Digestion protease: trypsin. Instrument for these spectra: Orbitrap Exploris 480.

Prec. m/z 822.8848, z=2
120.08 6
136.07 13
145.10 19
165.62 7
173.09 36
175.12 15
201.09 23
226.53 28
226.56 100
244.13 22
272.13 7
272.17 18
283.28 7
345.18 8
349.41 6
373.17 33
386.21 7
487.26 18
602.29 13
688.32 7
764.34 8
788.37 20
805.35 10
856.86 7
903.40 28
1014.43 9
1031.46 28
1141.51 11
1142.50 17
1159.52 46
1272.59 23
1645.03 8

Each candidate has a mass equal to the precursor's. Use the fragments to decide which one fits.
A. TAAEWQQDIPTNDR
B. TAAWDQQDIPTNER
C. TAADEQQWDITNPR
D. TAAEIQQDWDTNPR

The answer is TAAEIQQDWDTNPR, option D.

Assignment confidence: almost certain
Interpreted peaks: a(2) at 145.10 | b(2) at 173.09 | y(1) at 175.12 | internal-AE at 201.09 | b(3) at 244.13 | internal-AAE at 272.13 | y(2) at 272.17 | a(4) at 345.18 | b(4) at 373.17 | y(3) at 386.21 | y(4) at 487.26 | y(5) at 602.29 | y(6) at 788.37 | y(7) at 903.40 | y(8)-NH3 at 1014.43 | y(8) at 1031.46 | y(9)-H2O at 1141.51 | y(9)-NH3 at 1142.50 | y(9) at 1159.52 | y(10) at 1272.59